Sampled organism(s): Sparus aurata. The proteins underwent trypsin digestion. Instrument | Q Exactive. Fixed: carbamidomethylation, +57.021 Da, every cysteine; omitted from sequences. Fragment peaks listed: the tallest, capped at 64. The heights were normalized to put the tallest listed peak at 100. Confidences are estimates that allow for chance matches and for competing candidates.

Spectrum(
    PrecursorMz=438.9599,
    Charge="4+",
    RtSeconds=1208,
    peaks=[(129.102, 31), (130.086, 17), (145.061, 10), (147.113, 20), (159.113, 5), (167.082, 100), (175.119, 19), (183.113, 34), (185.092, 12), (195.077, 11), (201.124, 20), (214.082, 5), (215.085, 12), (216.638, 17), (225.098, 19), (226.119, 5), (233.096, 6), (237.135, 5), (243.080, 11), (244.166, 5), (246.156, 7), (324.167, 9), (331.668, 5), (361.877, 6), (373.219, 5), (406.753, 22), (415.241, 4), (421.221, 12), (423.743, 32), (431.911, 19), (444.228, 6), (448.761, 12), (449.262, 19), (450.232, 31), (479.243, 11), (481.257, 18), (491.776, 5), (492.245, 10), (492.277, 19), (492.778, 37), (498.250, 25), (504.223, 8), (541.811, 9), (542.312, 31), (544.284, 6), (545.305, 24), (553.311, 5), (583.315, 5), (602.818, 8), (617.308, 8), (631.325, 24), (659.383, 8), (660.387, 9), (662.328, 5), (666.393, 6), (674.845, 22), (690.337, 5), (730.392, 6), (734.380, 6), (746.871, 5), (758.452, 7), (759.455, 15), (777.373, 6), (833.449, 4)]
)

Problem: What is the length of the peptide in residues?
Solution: Number of residues: 16.

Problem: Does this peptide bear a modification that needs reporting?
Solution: The answer is no.

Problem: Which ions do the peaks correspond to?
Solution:
175.119  y1 +R
216.638  y3(2+) +TR
373.219  y6(2+) +ALE
423.743  y7(2+) +T
481.257  y8(2+) +D
545.305  y9(2+) +K
602.818  y10(2+) +D
631.325  y11(2+) +G
421.221  y11(3+)
674.845  y12(2+) +S
450.232  y12(3+)
479.243  y13(3+) +S
746.871  y14(2+) +G
498.250  y14(3+)
415.241  y3-NH3
544.284  y4-NH3
243.080  b2-H2O
233.096  a2

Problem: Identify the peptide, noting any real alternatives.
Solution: EMGSSGDKDTALETRR
Match confidence: 99%